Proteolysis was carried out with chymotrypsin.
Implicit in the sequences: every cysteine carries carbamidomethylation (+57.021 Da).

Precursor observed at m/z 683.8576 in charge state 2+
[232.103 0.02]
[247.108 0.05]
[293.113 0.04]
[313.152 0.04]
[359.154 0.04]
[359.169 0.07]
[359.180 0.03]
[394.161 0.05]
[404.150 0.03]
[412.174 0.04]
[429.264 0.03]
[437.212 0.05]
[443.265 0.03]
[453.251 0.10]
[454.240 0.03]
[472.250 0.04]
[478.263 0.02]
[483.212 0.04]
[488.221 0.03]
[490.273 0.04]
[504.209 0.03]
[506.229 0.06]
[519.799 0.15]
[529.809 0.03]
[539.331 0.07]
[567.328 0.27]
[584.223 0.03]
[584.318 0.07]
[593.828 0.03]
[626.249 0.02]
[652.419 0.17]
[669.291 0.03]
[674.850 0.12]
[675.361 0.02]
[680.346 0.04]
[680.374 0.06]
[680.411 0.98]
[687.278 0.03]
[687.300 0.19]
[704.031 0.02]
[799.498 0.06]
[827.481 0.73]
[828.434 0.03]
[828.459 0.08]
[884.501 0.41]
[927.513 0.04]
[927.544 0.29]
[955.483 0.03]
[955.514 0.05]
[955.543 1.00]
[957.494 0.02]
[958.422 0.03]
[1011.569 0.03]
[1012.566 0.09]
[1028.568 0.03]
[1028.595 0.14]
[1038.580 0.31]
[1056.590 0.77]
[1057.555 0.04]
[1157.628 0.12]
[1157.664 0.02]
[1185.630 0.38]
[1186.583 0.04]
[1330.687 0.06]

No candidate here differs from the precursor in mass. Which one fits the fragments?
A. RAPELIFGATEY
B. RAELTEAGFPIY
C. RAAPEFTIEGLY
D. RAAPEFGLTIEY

Answer: A
Matching b and y ions: 11 for A, 2 for B, 1 for C and 3 for D.

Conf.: 99%
Peak identities: {"412.174": "y3", "483.212": "y4", "687.300": "y6", "454.240": "b4", "567.328": "b5", "680.411": "b6", "827.481": "b7", "884.501": "b8", "955.543": "b9", "1056.590": "b10", "1185.630": "b11", "293.113": "y2-H2O", "394.161": "y3-H2O", "669.291": "y6-H2O", "437.212": "b4-NH3", "1038.580": "b10-H2O", "519.799": "b10-H2O²⁺", "584.318": "b11-H2O²⁺", "539.331": "a5", "652.419": "a6", "927.544": "a9", "1028.595": "a10", "1157.628": "a11", "674.850": "precursor-H2O²⁺"}